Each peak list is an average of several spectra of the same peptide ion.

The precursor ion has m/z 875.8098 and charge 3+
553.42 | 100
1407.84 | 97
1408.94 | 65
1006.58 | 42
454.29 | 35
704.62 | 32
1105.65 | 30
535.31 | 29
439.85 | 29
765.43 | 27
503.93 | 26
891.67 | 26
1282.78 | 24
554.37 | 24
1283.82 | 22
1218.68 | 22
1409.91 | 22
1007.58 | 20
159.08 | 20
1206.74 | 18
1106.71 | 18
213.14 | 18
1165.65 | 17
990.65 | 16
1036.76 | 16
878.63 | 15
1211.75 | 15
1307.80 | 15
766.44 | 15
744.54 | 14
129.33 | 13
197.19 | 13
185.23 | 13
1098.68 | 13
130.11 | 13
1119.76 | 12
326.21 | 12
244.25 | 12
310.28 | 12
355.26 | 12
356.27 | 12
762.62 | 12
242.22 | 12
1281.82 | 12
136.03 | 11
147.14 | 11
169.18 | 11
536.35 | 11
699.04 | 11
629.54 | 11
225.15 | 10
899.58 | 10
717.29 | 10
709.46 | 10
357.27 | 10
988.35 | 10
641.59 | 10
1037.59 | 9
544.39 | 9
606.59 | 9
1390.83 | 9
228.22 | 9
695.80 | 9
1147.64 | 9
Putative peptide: HSQSIPDLQVIPVLFQNSLHQPK, probability 99%
Molecular formula: C119H189N33O34
Calculated monoisotopic mass: 2624.4075 Da
Explained intensity: 56%
Bonds covered: 11 of 22
Peak labels: y1 at 147.14; y2 at 244.25; y6 at 709.46; y9 at 1098.68; y10 at 1211.75; y10^2 at 606.59; y12 at 1407.84; y12^2 at 704.62; b2 at 225.15; b7 at 765.43; b8 at 878.63; b8^2 at 439.85; b9 at 1006.58; b9^2 at 503.93; b10 at 1105.65; b11 at 1218.68; y12-NH3 at 1390.83; b5-H2O at 535.31; b13-H2O^2 at 699.04; a2 at 197.19; y3-NH3 or y6^2 at 355.26; b5 or b10^2 at 553.42; b7 iso1 at 766.44; b9 iso1 at 1007.58; b10 iso1 at 1106.71; y12 iso1 at 1408.94

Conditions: Source species: Zea mays. Acquired with HCD fragmentation. Fragment masses are of low resolution, good to about 0.5 m/z.